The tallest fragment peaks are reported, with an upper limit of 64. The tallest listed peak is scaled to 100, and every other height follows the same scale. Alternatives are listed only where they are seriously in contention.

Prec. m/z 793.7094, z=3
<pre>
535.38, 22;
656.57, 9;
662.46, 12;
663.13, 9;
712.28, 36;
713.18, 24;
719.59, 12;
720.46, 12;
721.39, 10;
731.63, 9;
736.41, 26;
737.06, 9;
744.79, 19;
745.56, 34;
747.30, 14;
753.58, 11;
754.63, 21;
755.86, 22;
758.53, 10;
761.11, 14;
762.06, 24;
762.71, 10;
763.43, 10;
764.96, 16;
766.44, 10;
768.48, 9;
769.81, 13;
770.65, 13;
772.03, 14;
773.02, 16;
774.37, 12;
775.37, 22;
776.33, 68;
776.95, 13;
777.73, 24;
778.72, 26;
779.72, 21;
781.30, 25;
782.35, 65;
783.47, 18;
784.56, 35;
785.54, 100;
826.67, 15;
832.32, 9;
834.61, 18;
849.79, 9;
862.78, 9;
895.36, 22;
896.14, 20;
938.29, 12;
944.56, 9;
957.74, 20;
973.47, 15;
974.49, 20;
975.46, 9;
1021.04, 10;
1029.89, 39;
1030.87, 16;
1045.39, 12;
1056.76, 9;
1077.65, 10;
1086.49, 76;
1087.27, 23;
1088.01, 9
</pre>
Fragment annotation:
662.46,b12²⁺
712.28,b13²⁺
754.63,y14²⁺
1029.89,y19²⁺
1086.49,y20²⁺
Shortlist:
1. AHLIANHDGHQEVMLGYSDSGK | 90%
Mods: none | Chemical formula: C101H155N31O34S | Precursor error: -0.4 ppm | Intensity explained: 14% | Precursor neutral mass: 2378.106 Da

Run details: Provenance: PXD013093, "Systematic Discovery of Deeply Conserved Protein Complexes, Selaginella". The sample was prepared from Selaginella moellendorffii. Recorded for this sample: run type: fraction series; material: green tissue; extract: native protein extract, size exclusion chromatography; fraction: SEC fraction 20. Digestion of the proteins employed trypsin. Data were collected on Orbitrap Fusion Lumos. Fragments were measured at unit resolution, so match them within 0.5 m/z.